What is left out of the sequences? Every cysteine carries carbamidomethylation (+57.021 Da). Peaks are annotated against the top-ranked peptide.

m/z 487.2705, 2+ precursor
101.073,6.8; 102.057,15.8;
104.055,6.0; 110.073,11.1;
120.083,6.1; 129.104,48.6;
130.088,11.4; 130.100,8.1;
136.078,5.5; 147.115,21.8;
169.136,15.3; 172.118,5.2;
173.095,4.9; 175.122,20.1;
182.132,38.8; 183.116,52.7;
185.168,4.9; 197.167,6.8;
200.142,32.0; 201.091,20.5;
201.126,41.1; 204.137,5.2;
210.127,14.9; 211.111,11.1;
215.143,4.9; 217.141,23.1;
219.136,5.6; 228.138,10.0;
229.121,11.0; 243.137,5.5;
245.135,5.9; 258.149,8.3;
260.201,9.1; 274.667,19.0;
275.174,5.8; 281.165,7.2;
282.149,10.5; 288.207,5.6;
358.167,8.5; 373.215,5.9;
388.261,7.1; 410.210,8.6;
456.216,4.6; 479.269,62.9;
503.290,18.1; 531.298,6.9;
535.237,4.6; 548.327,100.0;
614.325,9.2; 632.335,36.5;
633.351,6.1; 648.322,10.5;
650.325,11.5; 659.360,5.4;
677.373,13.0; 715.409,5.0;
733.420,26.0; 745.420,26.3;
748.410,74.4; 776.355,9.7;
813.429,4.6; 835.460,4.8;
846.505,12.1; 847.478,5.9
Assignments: 129.104 [y1-H2O]; 201.126 [a2]; 632.335 [y5]; 745.420 [y6]; 147.115 [y1]; 503.290 [y4]; 102.057 [a1]; 130.088 [y1-NH3]; 211.111 [b2-H2O]; 229.121 [b2]; 614.325 [y5-H2O]; 358.167 [internal-IED]; 258.149 [y2-NH3]; 388.261 [y3]; 101.073 [Imm-Q]; 373.215 [y6^2]; 275.174 [y2]
Proposed peptide: EVIEDLQK
Confidence in the match: 99%
Modified residues: none
Molecular formula: C42H72N10O16
Backbone bonds with an ion: 6 of 7
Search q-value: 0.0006
Protein match: Regulatory protein RecX (recX, A0A1D2LFK7)
Protein's organism: Brochothrix thermosphacta
Neutral mass: 972.526 Da
Order not shown by the fragments: E1-V2

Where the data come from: Conditions of this sample: material: bacterial cells; medium: meat simulation medium; time: exponential growth phase. For digestion, trypsin was used. Data were collected with HCD fragmentation on Q Exactive HF-X.